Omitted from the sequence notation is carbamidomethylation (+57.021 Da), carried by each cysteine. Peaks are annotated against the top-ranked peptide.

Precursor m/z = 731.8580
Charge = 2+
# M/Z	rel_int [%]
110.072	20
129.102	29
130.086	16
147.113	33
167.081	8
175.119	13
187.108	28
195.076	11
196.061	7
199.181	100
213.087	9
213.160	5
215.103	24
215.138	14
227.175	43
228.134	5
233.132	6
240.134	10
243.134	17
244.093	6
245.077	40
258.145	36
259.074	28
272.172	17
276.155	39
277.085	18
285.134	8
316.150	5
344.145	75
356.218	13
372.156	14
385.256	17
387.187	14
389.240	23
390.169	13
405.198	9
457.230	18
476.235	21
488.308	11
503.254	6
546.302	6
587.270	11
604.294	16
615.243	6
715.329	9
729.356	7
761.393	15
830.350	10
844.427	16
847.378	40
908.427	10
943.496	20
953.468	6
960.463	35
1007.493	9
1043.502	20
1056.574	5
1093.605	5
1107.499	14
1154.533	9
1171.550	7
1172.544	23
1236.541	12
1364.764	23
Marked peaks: 147.11: y1 | 276.16: y2 | 405.20: y3 | 476.24: y4 | 604.29: y5 | 847.38: y7 | 960.46: y8 | 1107.50: y9 | 1236.54: y10 | 227.18: b2 | 356.22: b3 | 503.25: b4 | 129.10: y1-H2O | 130.09: y1-NH3 | 258.15: y2-H2O | 387.19: y3-H2O | 587.27: y5-NH3 | 715.33: y6-H2O | 830.35: y7-NH3 | 1043.50: y9-CH4SO | 1172.54: y10-CH4SO | 199.18: a2 | 215.14: internal LE-CO | 228.13: internal LN | 243.13: internal LE | 244.09: internal NE | 259.07: internal EM(+15.99)-H2O | 277.09: internal EM(+15.99) | 390.17: internal LEM(+15.99)
Call: LLEM(+15.99)LNEQAEEK
Match confidence: 99%
Lower-ranked matches: none found
Elemental formula: C61H103N15O24S; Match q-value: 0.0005; Measured neutral mass: 1461.701 Da

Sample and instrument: Species in the dataset: Spodoptera frugiperda and Trichoplusia ni. Recorded for this sample: strain: Sf21; material: cells; extract: tryptic peptides, high pH reversed-phase prefractionated; method: MaxQuant Andromeda peak list, HCD FTMS. Proteins were digested with trypsin. Fragment m/z values are singly charged equivalents where a charge could be assigned, and as recorded otherwise.